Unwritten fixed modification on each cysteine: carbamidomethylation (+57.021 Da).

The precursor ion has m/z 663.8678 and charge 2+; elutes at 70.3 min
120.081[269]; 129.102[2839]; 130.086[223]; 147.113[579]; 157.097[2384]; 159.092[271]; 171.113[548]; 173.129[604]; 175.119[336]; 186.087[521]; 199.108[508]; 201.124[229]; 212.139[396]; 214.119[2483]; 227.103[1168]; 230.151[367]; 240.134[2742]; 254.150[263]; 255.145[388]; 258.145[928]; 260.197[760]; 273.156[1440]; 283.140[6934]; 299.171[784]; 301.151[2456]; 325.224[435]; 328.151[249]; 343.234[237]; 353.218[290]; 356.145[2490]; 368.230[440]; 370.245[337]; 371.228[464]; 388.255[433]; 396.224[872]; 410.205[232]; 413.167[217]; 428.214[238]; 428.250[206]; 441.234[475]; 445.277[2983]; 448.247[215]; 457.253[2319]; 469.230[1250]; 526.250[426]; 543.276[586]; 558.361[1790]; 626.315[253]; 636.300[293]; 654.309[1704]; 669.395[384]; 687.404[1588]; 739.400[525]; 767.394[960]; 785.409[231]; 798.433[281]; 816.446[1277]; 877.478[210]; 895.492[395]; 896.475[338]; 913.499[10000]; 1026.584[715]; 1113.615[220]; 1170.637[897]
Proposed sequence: [+43.0058]-LGSLPEEIGQLK
Conf.: 99%
Modified residues: carbamylation on the N-terminus; Formula: C58H99N15O20; Measured neutral mass: 1325.721 Da
Interpreted peaks:
120.081[269] = none; 129.102[2839] = a1; 130.086[223] = y1-17; 147.113[579] = y1; 157.097[2384] = b1; 159.092[271] = none; 171.113[548] = int(IG); 173.129[604] = int(SL-28); 175.119[336] = none; 186.087[521] = int(GQ); 199.108[508] = int(PE-28); 201.124[229] = int(SL); 212.139[396] = none; 214.119[2483] = b2; 227.103[1168] = int(PE); 230.151[367] = none; 240.134[2742] = int(GSL-18); 254.150[263] = none; 255.145[388] = none; 258.145[928] = int(GSL); 260.197[760] = y2; 273.156[1440] = a3; 283.140[6934] = b3-18; 299.171[784] = int(IGQ); 301.151[2456] = b3; 325.224[435] = none; 328.151[249] = none; 343.234[237] = none; 353.218[290] = none; 356.145[2490] = int(PEE); 368.230[440] = none; 370.245[337] = y3-18; 371.228[464] = y3-17; 388.255[433] = y3; 396.224[872] = b4-18; 410.205[232] = none; 413.167[217] = none; 428.214[238] = int(EIGQ); 428.250[206] = y4-17; 441.234[475] = none; 445.277[2983] = y4; 448.247[215] = y8-18(2+); 457.253[2319] = y8(2+); 469.230[1250] = int(LPEE); 526.250[426] = int(PEEIG); 543.276[586] = none; 558.361[1790] = y5; 626.315[253] = none; 636.300[293] = none; 654.309[1704] = int(PEEIGQ); 669.395[384] = y6-18; 687.404[1588] = y6; 739.400[525] = none; 767.394[960] = none; 785.409[231] = none; 798.433[281] = y7-18; 816.446[1277] = y7; 877.478[210] = none; 895.492[395] = y8-18; 896.475[338] = y8-17; 913.499[10000] = y8; 1026.584[715] = y9; 1113.615[220] = y10; 1170.637[897] = y11

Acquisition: The sample derives from Homo sapiens. Peptides were produced with trypsin as the protease. The fragmentation method was HCD.